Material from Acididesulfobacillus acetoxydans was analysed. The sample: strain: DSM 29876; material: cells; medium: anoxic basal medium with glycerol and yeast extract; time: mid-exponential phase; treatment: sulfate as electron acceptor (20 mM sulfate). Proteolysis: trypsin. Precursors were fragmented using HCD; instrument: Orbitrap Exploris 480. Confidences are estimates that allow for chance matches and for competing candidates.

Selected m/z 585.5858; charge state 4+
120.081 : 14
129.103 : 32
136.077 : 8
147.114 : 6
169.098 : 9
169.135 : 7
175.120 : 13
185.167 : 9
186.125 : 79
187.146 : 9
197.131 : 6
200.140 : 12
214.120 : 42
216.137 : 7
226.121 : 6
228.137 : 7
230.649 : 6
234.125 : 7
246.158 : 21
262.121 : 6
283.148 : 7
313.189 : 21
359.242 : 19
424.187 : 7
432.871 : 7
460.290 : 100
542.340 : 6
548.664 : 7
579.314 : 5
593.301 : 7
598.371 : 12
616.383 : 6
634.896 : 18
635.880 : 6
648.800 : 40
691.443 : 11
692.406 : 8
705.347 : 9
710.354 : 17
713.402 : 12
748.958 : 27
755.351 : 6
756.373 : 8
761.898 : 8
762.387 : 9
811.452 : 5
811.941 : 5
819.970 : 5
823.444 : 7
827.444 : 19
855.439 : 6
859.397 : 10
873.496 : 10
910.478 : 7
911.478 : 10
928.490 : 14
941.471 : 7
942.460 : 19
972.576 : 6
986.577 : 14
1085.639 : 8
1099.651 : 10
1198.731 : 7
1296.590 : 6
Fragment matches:
mz,ion
175.120,y1 +R
246.158,y2 +A
359.242,y3 +I
460.290,y4 +T
230.649,y4++
616.383,y6 +GV
713.402,y7 +D(-h2o)
827.444,y8 +N
928.490,y9 +T
214.120,b2 +NV
313.189,b3 +V
598.371,y6-H2O
910.478,y9-H2O
186.125,a2
120.081,Imm-F
Putative peptide: NVVLDKKFGSPLITND(-h2o)GVTIAR
ID confidence: uncertain, 40%
Close rivals: other - uncertain, 60%
Observed mass: 2338.314 Da